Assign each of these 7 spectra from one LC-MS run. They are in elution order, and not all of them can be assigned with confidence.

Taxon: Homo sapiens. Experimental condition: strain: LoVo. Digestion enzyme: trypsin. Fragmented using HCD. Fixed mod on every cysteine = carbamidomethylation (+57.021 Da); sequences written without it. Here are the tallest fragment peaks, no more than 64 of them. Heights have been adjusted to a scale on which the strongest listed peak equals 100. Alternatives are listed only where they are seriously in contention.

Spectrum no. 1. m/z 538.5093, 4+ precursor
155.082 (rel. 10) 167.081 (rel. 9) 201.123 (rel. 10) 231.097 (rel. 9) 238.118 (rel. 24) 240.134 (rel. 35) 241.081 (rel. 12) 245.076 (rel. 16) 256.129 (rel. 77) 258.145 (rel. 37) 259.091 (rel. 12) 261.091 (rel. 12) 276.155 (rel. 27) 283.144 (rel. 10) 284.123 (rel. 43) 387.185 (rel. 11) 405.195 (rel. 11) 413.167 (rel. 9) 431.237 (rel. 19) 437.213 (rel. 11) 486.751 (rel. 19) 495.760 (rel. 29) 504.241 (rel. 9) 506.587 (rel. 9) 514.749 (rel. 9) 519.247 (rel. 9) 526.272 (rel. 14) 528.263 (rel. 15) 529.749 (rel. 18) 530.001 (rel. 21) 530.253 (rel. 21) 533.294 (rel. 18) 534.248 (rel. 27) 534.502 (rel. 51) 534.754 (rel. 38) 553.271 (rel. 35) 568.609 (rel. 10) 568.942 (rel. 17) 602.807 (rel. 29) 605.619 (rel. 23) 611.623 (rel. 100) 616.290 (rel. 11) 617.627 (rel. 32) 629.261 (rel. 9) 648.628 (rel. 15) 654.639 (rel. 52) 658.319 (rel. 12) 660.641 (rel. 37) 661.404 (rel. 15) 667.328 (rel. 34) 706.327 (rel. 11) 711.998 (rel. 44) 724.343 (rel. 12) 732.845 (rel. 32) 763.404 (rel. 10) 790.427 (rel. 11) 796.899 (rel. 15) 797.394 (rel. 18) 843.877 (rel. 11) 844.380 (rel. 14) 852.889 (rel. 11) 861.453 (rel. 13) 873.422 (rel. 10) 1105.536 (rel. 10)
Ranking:
1) [Carbamyl]-KEEEKMEVDEAEKKEEK (high)
Calculated monoisotopic mass: 2150.0049 Da
Backbone bonds with an ion: 13 of 16
Organism: Homo sapiens
Order taken from the database: E12-K13, E16-K17
Marked peaks: 231.10: internal-EE-CO; 241.08: internal-EE-H2O; 245.08: internal-DE; 258.15: y2-H2O; 259.09: internal-EE; 261.09: internal-ME; 276.16: y2; 283.14: b2-H2O; 284.12: b2-NH3; 387.19: y3-H2O; 405.20: y3; 413.17: b3-NH3; 431.24: y7 2+; 486.75: y8-H2O 2+; 495.76: y8 2+; 533.29: y4; 534.25: parent-NH3 4+; 534.50: parent-NH3 4+ isotope; 534.75: parent-NH3 4+ 2nd isotope; 553.27: y9 2+; 602.81: y10 2+; 617.63: y15 3+; 658.32: y11-H2O 2+; 660.64: y16 3+; 667.33: y11 2+; 724.34: y12-NH3 2+; 732.85: y12 2+; 790.43: y6; 796.90: y13 2+; 797.39: y13 2+ isotope; 1105.54: y9

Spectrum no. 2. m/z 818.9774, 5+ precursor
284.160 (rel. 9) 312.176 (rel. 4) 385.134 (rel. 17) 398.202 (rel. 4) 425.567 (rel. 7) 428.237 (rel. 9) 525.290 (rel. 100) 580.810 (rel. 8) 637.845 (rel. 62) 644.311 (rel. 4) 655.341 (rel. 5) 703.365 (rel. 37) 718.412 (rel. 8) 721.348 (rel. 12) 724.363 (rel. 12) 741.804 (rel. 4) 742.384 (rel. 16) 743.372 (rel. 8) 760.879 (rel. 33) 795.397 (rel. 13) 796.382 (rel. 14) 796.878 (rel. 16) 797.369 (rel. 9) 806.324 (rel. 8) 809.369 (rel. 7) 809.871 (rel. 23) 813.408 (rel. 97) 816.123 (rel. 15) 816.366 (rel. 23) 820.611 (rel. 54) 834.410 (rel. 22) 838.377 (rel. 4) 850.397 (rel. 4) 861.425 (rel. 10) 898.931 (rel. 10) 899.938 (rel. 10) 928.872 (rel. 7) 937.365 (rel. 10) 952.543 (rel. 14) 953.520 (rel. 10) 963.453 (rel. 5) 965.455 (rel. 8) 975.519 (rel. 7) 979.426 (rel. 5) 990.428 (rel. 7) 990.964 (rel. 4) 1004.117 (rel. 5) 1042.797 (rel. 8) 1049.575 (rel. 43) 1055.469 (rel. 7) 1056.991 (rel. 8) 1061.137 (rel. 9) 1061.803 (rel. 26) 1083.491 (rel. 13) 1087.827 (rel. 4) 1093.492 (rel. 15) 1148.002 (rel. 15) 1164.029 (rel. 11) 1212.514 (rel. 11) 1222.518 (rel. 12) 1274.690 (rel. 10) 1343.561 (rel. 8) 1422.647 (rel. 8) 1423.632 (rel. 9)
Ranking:
1) GSGEKPVSAPGDDTESLHSQGEEEFDMPQPPHGHVLHR (fairly high)
Calculated monoisotopic mass: 4089.8511 Da
Backbone bonds with an ion: 16 of 37
Organism: Homo sapiens
Order taken from the database: G1-V7, G11-D13, T14-H18, S19-E22, P28-Q29, G33-L36, H37-R38
Marked peaks: 284.16: internal-PVS; 312.18: y2; 385.13: internal-PGDD; 398.20: b9-H2O 2+; 425.57: y11 3+; 428.24: y7 2+; 525.29: y9 2+; 580.81: y10-NH3 2+; 637.85: y11 2+; 655.34: b7; 703.37: y12 2+; 718.41: y6; 724.36: b8-H2O; 742.38: b8; 760.88: y13 2+; 795.40: b9-H2O; 796.38: b9-NH3; 813.41: b9; 834.41: y14 2+; 898.93: y15 2+; 963.45: y16 2+; 965.46: y25 3+; 1049.58: y9; 1061.14: y28 3+; 1083.49: b22 2+; 1093.49: y29 3+; 1148.00: b23 2+; 1164.03: y20 2+; 1212.51: b24 2+; 1274.69: y11; 1343.56: b26 2+

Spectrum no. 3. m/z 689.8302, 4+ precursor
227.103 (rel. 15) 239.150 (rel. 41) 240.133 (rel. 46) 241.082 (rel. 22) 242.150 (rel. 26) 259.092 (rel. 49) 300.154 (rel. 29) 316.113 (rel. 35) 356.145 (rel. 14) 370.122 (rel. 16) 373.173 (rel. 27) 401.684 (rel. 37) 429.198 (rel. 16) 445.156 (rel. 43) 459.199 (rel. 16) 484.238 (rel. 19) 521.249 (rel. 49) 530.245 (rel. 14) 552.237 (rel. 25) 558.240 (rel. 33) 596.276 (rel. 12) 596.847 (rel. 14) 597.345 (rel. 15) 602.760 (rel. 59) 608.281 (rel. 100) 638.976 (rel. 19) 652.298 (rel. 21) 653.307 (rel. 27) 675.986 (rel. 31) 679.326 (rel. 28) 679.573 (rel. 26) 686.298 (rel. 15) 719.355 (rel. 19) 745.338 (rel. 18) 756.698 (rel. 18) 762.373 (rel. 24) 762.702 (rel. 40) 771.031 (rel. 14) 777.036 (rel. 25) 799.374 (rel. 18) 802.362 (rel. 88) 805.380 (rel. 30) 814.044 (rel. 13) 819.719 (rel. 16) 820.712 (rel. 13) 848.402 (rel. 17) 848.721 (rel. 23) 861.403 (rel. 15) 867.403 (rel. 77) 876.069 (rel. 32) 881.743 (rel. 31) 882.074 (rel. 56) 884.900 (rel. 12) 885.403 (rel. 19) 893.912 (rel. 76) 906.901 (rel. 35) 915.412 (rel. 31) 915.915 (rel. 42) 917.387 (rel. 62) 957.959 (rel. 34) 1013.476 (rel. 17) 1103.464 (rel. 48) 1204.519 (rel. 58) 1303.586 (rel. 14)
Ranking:
1) [Carbamyl]-IGEEEIQKPEEKVTWDGHSGSMAR (medium)
2) IGEEEIQK[Carbamyl]PEEKVTWDGHSGSMAR (very low)
3) IGEEEIQKPEEK[Carbamyl]VTWDGHSGSMAR (very low)
Organism: Homo sapiens
Marked peaks (best match): 227.10: internal-PE; 241.08: internal-EE-H2O; 242.15: internal-IQ; 259.09: internal-EE; 316.11: internal-GEE; 356.15: internal-PEE; 373.17: y7 2+; 401.68: y8 2+; 445.16: internal-GEEE; 459.20: y9 2+; 484.24: internal-KPEE; 521.25: y5; 552.24: y10 2+; 596.28: y16 3+; 602.76: y11 2+; 608.28: y6; 638.98: y17 3+; 652.30: y12 2+; 719.36: y19 3+; 745.34: y7; 762.37: y20 3+; 762.70: y20 3+ isotope; 802.36: y8; 805.38: y21 3+; 848.40: y22 3+; 861.40: b23 3+; 867.40: y23 3+; 884.90: y16-H2O 2+; 885.40: y16-NH3 2+; 893.91: y16 2+; 917.39: y9; 957.96: y17 2+; 1013.48: y18-NH3 2+; 1103.46: y10; 1204.52: y11; 1303.59: y12

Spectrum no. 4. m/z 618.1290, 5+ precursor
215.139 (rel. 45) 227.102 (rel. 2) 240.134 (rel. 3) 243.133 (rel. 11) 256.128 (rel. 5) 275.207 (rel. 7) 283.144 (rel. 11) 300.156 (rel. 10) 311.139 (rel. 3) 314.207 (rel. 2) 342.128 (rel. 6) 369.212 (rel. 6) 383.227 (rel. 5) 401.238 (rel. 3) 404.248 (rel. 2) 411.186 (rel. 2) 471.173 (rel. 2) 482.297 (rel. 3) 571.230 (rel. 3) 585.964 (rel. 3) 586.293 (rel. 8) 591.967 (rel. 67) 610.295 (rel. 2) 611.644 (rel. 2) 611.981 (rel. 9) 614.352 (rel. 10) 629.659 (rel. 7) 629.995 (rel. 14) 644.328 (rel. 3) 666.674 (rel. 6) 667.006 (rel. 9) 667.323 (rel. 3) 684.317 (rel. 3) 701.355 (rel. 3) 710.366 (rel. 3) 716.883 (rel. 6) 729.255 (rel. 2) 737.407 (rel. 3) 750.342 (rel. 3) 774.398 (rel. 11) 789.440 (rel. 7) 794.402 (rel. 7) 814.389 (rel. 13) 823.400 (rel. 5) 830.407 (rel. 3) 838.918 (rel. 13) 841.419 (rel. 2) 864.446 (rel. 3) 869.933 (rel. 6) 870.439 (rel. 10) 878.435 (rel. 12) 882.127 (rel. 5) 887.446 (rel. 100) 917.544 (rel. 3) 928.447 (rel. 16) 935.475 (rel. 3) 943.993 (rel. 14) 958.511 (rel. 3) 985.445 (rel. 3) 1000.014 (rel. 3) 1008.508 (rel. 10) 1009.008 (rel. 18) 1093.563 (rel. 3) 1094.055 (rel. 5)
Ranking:
1) TLVSVTK[Carbamyl]EGLELPEDEEEKKKQEEKK (high)
Calculated monoisotopic mass: 3085.6031 Da
Backbone bonds with an ion: 15 of 25
Organism: Homo sapiens
Order taken from the database: T1-L2, V5-E8, E16-K19, K21-E23
Marked peaks: 215.14: b2; 227.10: internal-PE; 243.13: internal-LE; 275.21: y2; 300.16: internal-EGL; 314.21: b3; 342.13: internal-PED; 383.23: b4-H2O; 401.24: b4; 404.25: y3; 471.17: internal-PEDE; 482.30: b5-H2O; 591.97: y14 3+; 629.66: y15 3+; 630.00: y15 3+ isotope; 644.33: y5-NH3; 710.37: y17 3+; 716.88: y11 2+; 729.26: internal-PEDEEE; 774.40: y12 2+; 789.44: y6; 830.41: y13-NH3 2+; 838.92: y13 2+; 878.44: y14-H2O 2+; 887.45: y14 2+; 917.54: y7; 935.48: y15-NH3 2+; 943.99: y15 2+; 958.51: b9; 1008.51: y16 2+; 1009.01: y16 2+ isotope; 1093.56: y18 2+

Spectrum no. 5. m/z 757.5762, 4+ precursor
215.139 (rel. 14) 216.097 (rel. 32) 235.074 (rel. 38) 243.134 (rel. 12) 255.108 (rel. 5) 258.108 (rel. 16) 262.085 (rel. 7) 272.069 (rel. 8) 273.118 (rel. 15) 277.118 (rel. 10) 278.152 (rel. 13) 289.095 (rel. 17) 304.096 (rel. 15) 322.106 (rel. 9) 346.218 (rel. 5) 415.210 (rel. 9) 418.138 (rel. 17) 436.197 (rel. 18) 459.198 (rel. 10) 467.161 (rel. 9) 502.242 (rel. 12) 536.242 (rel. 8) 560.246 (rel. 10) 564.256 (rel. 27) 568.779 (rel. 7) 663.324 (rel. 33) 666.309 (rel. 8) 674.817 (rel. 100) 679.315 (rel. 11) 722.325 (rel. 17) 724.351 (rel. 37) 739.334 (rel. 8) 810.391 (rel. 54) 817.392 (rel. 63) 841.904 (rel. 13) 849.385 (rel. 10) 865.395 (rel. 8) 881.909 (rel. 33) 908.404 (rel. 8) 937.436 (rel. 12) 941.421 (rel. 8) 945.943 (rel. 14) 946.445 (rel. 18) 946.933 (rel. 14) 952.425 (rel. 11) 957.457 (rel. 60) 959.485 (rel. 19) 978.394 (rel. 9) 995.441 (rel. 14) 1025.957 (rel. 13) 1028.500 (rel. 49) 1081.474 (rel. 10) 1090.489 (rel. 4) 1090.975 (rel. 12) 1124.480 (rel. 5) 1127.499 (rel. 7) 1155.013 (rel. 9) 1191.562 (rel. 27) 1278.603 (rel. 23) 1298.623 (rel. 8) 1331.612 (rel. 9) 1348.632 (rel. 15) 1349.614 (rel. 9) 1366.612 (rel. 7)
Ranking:
1) NTGWTCQECQEWVPDRESYVSHMK (high)
Calculated monoisotopic mass: 3026.2746 Da
Backbone bonds with an ion: 15 of 23
Organism: Homo sapiens
Order taken from the database: N1-T2, C6-Q7, P14-D15, R16-V20, M23-K24
Marked peaks: 216.10: b2; 255.11: b3-H2O; 273.12: b3; 278.15: y2; 415.21: y3; 418.14: internal-CQE; 459.20: b4; 502.24: y4; 536.24: internal-RESY; 560.25: b5; 568.78: y9 2+; 666.31: y11-NH3 2+; 674.82: y11 2+; 724.35: y12 2+; 817.39: y13 2+; 881.91: y14 2+; 937.44: y15-NH3 2+; 945.94: y15 2+; 946.45: y15 2+ isotope; 1025.96: y16 2+; 1081.47: y17-H2O 2+; 1090.49: y17 2+; 1331.61: y11-NH3; 1348.63: y11

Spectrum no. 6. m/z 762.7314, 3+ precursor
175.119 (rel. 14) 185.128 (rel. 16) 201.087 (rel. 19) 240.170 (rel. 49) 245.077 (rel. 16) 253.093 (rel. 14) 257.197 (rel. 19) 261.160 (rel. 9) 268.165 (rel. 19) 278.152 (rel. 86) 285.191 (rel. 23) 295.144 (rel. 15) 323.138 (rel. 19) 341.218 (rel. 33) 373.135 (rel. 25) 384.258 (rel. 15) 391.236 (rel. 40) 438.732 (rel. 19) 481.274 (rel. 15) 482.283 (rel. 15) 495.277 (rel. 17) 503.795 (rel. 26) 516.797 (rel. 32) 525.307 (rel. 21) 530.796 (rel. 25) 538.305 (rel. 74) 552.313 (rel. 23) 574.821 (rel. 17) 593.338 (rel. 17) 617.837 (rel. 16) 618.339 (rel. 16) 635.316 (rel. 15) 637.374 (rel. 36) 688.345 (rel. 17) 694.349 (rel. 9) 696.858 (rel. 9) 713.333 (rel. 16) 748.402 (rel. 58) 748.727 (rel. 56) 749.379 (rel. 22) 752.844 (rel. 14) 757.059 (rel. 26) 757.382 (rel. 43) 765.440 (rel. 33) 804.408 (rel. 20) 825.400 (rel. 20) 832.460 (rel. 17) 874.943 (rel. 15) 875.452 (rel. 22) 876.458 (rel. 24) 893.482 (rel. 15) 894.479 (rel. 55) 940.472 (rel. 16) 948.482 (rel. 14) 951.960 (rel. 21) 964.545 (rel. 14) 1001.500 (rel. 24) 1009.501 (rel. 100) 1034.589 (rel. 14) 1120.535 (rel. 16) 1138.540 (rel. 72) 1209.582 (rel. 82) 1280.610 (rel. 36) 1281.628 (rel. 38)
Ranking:
1) [Carbamyl]-KLVHDKELAAEDEQVFLMK (high)
Calculated monoisotopic mass: 2285.1726 Da
Backbone bonds with an ion: 14 of 18
Organism: Homo sapiens
Order taken from the database: K1-L2, D5-E7, M18-K19
Marked peaks: 185.13: internal-LA; 201.09: internal-AE; 245.08: internal-ED; 253.09: internal-HD; 257.20: a2; 261.16: b4 2+; 268.17: b2-NH3; 278.15: y2; 285.19: b2; 373.14: internal-DEQ; 384.26: b3; 391.24: y3; 438.73: b7-NH3 2+; 495.28: b8-NH3 2+; 503.80: b8 2+; 530.80: b9-NH3 2+; 538.31: y4; 574.82: b10 2+; 618.34: b5-H2O; 637.37: y5; 688.35: b12-NH3 2+; 696.86: b12 2+; 748.40: y6-NH3; 757.06: parent-NH3 3+; 765.44: y6; 825.40: b14 2+; 874.94: b15 2+; 875.45: b15 2+ isotope; 876.46: b7-NH3; 893.48: b7; 894.48: y7; 948.48: b16 2+; 951.96: y16 2+; 1001.50: y17 2+; 1009.50: y8; 1120.54: y9-H2O; 1138.54: y9; 1209.58: y10; 1280.61: y11

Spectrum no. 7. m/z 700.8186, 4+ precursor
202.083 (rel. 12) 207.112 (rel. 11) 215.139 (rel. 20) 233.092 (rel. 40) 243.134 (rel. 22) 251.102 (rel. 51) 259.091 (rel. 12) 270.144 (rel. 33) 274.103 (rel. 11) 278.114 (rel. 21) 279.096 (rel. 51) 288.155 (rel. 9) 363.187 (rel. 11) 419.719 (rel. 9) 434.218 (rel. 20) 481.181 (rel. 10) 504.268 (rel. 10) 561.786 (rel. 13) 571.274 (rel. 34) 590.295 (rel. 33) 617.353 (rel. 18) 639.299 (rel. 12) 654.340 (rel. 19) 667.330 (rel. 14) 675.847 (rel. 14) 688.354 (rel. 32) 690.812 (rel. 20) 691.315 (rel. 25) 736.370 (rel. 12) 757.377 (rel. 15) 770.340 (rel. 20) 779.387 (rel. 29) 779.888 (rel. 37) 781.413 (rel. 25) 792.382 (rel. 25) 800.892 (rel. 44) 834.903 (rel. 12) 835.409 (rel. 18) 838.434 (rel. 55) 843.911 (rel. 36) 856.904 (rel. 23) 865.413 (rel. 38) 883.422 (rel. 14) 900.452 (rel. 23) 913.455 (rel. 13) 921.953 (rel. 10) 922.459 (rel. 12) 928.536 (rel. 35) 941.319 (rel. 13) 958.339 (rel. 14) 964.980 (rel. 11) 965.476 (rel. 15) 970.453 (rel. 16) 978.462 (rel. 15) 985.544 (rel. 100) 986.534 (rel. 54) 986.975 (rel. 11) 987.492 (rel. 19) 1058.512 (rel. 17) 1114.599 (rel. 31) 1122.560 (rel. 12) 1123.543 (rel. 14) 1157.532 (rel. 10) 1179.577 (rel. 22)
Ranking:
1) [Carbamyl]-YDYNSGEELESYKGHFGPIHCVR (medium)
2) YDYNSGEELESYK[Carbamyl]GHFGPIHCVR (very low)
Organism: Homo sapiens
Marked peaks (best match): 274.10: internal-SGE; 419.72: y7 2+; 434.22: y3; 561.79: y9 2+; 571.27: y4; 590.30: y10 2+; 654.34: y11 2+; 667.33: y5-NH3; 779.39: y13 2+; 779.89: y13 2+ isotope; 781.41: y6; 834.90: y14-H2O 2+; 835.41: y14-NH3 2+; 838.43: y7; 843.91: y14 2+; 900.45: y15 2+; 964.98: y16 2+; 965.48: y16 2+ isotope; 1122.56: y9; 1179.58: y10